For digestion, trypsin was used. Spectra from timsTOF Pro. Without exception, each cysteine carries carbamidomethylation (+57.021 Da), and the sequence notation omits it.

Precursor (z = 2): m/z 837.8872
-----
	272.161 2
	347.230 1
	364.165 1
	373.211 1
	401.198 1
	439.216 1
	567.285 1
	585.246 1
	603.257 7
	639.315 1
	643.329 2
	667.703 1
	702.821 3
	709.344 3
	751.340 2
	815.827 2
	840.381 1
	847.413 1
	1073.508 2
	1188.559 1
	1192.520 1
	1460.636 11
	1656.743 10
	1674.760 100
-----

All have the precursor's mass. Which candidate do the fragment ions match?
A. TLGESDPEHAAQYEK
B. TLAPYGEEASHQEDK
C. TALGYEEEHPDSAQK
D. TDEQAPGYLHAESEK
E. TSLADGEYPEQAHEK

Answer: A
Ion matches (b and y): 7 for A, 1 for B, 1 for C, 0 for D and 1 for E.

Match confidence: almost certain, 99%
Ions assigned: b3 272.161; b4 401.198; y3 439.216; y4 567.285; b6-H2O 585.246; b6 603.257; y6 709.344; y13 1460.636